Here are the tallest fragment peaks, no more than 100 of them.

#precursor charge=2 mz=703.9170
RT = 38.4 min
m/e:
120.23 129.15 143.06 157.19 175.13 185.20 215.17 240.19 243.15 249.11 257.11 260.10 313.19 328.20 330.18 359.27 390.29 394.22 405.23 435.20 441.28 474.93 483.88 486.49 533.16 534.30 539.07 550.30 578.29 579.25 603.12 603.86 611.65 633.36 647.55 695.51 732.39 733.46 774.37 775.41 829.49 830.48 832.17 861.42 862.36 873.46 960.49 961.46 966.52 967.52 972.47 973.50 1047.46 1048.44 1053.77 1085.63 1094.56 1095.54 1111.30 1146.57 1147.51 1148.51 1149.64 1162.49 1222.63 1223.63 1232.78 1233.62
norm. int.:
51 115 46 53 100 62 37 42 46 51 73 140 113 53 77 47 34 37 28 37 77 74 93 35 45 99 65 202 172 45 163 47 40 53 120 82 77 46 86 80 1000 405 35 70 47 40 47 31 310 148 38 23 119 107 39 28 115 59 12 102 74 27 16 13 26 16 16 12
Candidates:
1. LAQQHPVVVLFR (prob. 99%)
Modifications: none | Elemental formula: C66H107N19O15 | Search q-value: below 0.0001 | Precursor neutral mass: 1405.819 Da
What each peak is: 175.13: y1 | 185.20: b2 | 313.19: b3 | 435.20: y3 | 441.28: b4 | 483.88: y8++ | 534.30: y4 | 550.30: a5 | 578.29: b5 | 579.25: b5 isotope | 633.36: y5 | 647.55: y11++ | 732.39: y6 | 733.46: y6 isotope | 774.37: b7 | 829.49: y7 | 830.48: y7 isotope | 873.46: b8 | 966.52: y8 | 967.52: y8 isotope | 972.47: b9 | 973.50: b9 isotope | 1085.63: b10 | 1094.56: y9 | 1095.54: y9 isotope | 1222.63: y10 | 1223.63: y10 isotope | 1232.78: b11 | 1233.62: b11 isotope

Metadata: The digesting enzyme was trypsin. The fragmentation method was HCD, and the measurements were made on Orbitrap Fusion. Fragment m/z values are accurate only to about 0.5.